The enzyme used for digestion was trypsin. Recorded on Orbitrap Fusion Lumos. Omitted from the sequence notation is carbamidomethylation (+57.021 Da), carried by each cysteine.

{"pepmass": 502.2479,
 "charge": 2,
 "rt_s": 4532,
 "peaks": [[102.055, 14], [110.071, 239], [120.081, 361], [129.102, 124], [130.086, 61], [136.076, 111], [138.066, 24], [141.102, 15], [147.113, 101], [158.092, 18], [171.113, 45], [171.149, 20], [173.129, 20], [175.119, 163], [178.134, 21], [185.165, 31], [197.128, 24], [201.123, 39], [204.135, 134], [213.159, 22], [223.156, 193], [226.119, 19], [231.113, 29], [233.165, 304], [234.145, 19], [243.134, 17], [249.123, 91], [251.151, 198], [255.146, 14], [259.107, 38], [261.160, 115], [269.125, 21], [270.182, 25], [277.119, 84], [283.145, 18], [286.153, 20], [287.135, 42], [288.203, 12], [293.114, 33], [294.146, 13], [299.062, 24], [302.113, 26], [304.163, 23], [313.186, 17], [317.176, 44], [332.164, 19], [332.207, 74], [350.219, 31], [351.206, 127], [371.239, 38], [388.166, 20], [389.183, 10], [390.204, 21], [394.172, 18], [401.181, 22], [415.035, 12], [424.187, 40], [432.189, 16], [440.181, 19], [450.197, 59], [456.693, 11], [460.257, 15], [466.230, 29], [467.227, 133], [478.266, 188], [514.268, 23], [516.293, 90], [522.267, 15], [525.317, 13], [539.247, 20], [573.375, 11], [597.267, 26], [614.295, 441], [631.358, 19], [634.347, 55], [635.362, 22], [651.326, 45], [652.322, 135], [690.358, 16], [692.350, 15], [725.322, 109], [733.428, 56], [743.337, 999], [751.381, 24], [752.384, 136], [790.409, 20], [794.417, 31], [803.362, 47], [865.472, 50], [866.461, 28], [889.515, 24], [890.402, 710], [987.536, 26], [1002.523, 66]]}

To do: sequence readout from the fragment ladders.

Neutral precursor mass: 1002.481 Da, from m/z 502.2479 at charge 2+.

y series (read from the C-terminus; start 19.018, water plus a proton):
y1 175.119: +156.101 = R
y2 304.163: +129.044 = E
y3 467.227: +163.064 = Y
y4 614.295: +147.068 = F
y5 743.337: +129.042 = E
y6 890.402: +147.065 = F
MH+ - last y ion: 113.09 = L/I

b-ion series, N-terminus onward, starting at 1.007 (a proton):
b2 261.160: +260.153 = a mass that would fit F + L/I
b3 390.204: +129.044 = E

The matching sequence is IFEFYER, which has a calculated mass of 1002.481 Da. Note that the steps do not separate L from I.

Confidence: 0.99
Peak annotations: 175.12 is y1+ +R; 304.16 is y2+ +E; 467.23 is y3+ +Y; 614.30 is y4+ +F; 743.34 is y5+ +E; 890.40 is y6+ +F; 261.16 is b2+ +IF; 390.20 is b3+ +E; 158.09 is y1-NH3+; 286.15 is y2-H2O+; 287.14 is y2-NH3+; 450.20 is y3-NH3+; 597.27 is y4-NH3+; 725.32 is y5-H2O+; 233.17 is a2+; 249.12 is internal-FE-CO; 259.11 is internal-FE-H2O; 277.12 is internal-FE; 293.11 is internal-YE; 424.19 is internal-FEF; 440.18 is internal-EFY; 102.06 is immonium E; 120.08 is immonium F; 136.08 is immonium Y
Likely co-fragmented peptide: HLVWDFGK, charge 2, m/z 501.26; its peaks: 147.11 is y1+; 204.14 is y2+; 251.15 is b2+; 350.22 is b3+; 351.21 is y3+; 466.23 is y4+; 651.33 is b5+; 751.38 is y6+